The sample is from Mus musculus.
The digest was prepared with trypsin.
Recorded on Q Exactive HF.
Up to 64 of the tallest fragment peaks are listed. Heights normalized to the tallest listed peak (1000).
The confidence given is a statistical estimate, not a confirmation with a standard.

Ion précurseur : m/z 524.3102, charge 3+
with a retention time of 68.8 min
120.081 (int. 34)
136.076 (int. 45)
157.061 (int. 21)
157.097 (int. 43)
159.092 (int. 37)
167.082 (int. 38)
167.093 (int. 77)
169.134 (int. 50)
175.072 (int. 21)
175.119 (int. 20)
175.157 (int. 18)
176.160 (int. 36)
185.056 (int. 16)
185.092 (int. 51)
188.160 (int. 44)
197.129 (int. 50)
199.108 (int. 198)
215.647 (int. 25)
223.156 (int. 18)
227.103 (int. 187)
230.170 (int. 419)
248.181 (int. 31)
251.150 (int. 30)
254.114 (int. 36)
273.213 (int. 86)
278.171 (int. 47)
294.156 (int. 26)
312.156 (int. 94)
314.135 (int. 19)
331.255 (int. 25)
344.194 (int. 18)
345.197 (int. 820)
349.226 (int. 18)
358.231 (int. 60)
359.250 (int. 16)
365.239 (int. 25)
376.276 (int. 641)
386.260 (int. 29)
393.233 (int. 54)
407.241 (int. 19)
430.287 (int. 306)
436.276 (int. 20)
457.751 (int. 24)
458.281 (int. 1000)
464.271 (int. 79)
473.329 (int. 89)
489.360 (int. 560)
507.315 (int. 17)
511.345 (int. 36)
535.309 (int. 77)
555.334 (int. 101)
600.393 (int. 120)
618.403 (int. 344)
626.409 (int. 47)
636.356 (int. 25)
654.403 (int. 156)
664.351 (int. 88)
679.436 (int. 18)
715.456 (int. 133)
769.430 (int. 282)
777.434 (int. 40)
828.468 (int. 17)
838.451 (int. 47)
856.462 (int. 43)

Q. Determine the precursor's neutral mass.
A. 1569.909 Da. Working: subtract the proton mass 1.00728 from the m/z, then multiply by 3.

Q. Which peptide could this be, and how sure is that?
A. (tmt)-DIPVDSPELK(tmt) [0.99]

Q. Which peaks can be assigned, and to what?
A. int. SP-CO at 157.097 | int. SP-H2O at 167.082 | int. PV-CO at 169.134 | int. SP at 185.092 | int. PV at 197.129 | int. PE-CO at 199.108 | int. PE at 227.103 | tag ion at 230.170 | int. PVD at 312.156 | int. SPE at 314.135 | b1+ at 345.197 | y4-H2O++ at 349.226 | y4++ at 358.231 | y1-NH3+ at 359.250 | y1+ at 376.276 | y5-NH3++ at 393.233 | a2+ at 430.287 | b2+ at 458.281 | y2+ at 489.360 | b3+ at 555.334 | y3-H2O+ at 600.393 | y3+ at 618.403 | a4+ at 626.409 | b4+ at 654.403 | y4+ at 715.456 | b5+ at 769.430 | a6+ at 828.468 | b6-H2O+ at 838.451 | b6+ at 856.462

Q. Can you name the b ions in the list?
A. b1, b2, b3, b4, b5 and b6.